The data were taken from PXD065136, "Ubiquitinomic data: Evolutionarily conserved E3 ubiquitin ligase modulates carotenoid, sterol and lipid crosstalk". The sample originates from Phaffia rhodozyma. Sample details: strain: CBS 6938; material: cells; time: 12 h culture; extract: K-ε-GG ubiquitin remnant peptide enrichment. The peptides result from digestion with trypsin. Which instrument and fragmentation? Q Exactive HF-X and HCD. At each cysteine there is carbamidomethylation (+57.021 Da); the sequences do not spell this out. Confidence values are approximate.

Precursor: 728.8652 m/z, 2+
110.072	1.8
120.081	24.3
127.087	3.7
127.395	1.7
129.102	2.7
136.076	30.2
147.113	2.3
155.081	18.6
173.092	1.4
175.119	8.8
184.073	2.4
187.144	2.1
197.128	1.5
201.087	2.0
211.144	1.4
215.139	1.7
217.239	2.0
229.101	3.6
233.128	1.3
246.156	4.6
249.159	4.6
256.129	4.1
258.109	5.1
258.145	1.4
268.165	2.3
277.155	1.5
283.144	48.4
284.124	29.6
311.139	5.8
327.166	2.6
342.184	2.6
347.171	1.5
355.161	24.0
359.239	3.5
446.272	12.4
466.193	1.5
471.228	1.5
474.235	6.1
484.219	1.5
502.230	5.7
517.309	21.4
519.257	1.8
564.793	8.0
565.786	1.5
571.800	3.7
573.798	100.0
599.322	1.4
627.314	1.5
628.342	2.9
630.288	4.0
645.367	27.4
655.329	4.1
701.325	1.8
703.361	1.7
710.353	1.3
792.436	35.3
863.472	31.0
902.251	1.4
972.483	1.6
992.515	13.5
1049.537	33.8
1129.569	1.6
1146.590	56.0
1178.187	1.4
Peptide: FYPGEAFQASLAR, 0.99
Molecular formula: C68H97N17O19
Monoisotopic mass: 1455.7147 Da
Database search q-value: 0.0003
Protein's organism: Phaffia rhodozyma
Observed mass: 1455.716 Da
Order not fixed by the main ion series: none
Annotation: y1 +R 175.119; y2 +A 246.156; y3 +L 359.239; y4 +S 446.272; y5 +A 517.309; y6 +Q 645.367; y7 +F 792.436; y8 +A 863.472; y9 +E 992.515; y10 +G 1049.537; y11 +P 1146.590; y11++ 573.798; y12++ +Y 655.329; b2 +FY 311.139; y6-NH3 628.342; y11-NH3 1129.569; y11-H2O++ 564.793; a2 283.144; int(PG-CO) 127.087; int(PG) 155.081; int(EA-CO) 173.092; int(EA) 201.087; int(GEA) 258.109; int(PGE) 284.124; int(AFQ) 347.171; int(PGEA) 355.161; int(PGEAF) 502.230; int(PGEAFQ) 630.288; immonium F 120.081; immonium Y 136.076